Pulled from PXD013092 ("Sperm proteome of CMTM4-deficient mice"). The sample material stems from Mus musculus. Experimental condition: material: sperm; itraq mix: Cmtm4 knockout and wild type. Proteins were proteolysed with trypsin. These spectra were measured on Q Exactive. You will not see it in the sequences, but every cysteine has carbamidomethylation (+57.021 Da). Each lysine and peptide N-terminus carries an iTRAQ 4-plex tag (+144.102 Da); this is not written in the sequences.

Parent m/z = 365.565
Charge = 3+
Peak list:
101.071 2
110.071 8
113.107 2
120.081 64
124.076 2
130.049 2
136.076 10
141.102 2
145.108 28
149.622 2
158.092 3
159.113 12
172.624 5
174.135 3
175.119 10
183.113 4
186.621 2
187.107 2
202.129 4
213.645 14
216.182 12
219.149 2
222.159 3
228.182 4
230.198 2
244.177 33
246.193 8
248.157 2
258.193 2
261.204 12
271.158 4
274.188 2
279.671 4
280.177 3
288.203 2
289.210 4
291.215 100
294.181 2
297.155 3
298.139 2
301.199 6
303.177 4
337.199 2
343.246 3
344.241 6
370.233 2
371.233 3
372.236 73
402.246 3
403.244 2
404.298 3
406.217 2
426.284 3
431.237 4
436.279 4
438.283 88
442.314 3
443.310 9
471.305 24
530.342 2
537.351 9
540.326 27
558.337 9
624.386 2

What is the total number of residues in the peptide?
The peptide is 7 residues long.

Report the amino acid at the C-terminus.
Lysine, written K.

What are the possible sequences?
VQVSVFK (very strong)

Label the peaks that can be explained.
291.22: y1; 438.28: y2; 372.24: b2; 120.08: imm. F; 244.18: b1; 145.11: cleaved tag; 540.33: b4-H2O; 471.31: b3; 216.18: a1; 159.11: internal VS-CO; 558.34: b4; 537.35: y3; 443.31: a3; 344.24: a2; 624.39: y4; 187.11: internal VS; 274.19: y1-NH3; 530.34: a4; 101.07: imm. Q

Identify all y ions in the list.
y1, y2, y3 and y4.